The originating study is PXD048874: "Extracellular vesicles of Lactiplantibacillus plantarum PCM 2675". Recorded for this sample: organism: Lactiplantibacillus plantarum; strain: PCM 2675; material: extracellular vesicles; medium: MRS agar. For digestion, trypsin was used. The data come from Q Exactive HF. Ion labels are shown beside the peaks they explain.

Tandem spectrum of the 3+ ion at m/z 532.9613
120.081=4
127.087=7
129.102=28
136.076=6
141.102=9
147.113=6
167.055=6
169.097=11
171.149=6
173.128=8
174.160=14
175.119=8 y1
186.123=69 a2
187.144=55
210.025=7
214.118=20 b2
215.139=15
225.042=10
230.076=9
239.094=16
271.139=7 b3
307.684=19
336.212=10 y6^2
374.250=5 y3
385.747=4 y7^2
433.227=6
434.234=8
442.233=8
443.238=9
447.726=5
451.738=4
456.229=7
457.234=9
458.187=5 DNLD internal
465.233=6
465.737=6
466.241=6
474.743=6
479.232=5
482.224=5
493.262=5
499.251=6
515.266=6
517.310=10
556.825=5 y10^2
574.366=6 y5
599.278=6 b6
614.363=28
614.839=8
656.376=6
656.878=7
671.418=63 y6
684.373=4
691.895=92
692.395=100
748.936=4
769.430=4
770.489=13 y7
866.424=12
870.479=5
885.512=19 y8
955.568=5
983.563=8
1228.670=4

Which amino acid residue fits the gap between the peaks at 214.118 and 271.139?
The gap comes to 57.021. The residue that fits is glycine (G), residue mass 57.021.

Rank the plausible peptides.
NVGVDNLDVPTVKAR [99%]

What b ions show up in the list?
b2, b3 and b6.